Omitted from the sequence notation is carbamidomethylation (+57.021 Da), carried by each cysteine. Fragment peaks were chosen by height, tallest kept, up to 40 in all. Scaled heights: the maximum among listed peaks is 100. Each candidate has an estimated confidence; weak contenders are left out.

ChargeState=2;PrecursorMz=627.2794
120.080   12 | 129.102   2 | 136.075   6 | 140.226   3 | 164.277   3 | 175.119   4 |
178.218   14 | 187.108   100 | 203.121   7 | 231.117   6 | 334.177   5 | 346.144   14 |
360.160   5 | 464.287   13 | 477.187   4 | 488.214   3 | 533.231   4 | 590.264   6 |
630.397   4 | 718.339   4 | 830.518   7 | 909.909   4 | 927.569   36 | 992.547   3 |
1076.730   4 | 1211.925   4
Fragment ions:
mz,ion
120.080,Imm-F
187.108,y2
203.121,a2
231.117,b2
334.177,y3
346.144,b3
360.160,int. DML
477.187,b4
590.264,b5
718.339,b6
First choice: MVDMLQDSFPA
Probability correct: 99%
Modified residues: none; Chemical formula: C54H84N12O18S2; Precursor mass error: -2.0 ppm; Bonds covered: 7 of 10; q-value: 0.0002; Source protein: Retinaldehyde-binding protein 1 (RLBP1, P12271); Neutral mass: 1252.544 Da; Specificity: one end was not made by the enzyme; Residues whose order the peaks leave open: M1-V2, D7-S8, P10-A11

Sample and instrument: The origin of the sample is Homo sapiens. The peptides result from digestion with trypsin. MS used: Orbitrap Fusion Lumos.